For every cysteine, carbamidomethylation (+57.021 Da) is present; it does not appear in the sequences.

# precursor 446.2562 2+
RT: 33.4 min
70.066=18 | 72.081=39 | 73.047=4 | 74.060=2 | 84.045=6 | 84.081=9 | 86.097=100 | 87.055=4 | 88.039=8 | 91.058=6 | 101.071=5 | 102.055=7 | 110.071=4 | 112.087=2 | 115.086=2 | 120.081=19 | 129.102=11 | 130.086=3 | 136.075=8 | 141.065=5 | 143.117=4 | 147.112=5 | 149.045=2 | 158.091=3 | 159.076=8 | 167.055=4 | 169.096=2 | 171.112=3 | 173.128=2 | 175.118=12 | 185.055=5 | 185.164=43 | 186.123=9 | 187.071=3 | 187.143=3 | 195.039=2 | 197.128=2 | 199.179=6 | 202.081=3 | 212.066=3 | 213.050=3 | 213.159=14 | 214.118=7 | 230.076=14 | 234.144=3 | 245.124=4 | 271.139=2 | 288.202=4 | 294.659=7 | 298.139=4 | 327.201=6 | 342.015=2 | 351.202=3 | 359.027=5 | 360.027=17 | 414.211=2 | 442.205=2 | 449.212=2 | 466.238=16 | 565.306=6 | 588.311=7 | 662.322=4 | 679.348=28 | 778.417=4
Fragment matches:
* 86.097 = L/I immonium
* 185.164 = a2
* 72.081 = V immonium
* 679.348 = y6
* 120.081 = F immonium
* 466.238 = y4
* 213.159 = b2
* 175.118 = y1
* 186.123 = int VN-CO
* 214.118 = int VN
* 565.306 = y5
* 327.201 = b3
* 662.322 = y6-NH3
* 87.055 = N immonium
* 245.124 = y2-NH3
* 778.417 = y7
* 158.091 = y1-NH3
* 112.087 = R-NH3 immonium
* 449.212 = y4-NH3
* 271.139 = int NVG
Match: LVNVGFSR
Probability: 99%
Precursor error: +0.5 ppm | Explained intensity: 59% | Backbone bonds with an ion: 5 of 7 | Precursor neutral mass: 890.498 Da

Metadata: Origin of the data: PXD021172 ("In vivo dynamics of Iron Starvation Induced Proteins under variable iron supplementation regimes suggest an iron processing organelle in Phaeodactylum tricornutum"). organism=Phaeodactylum tricornutum. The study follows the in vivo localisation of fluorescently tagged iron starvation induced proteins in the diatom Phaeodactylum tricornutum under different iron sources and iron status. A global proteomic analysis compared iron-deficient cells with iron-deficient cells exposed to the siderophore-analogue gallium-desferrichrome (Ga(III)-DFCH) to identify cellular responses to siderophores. Sample details: material: cells. Proteins were digested with trypsin. Mass spectrometer used: Q Exactive Plus.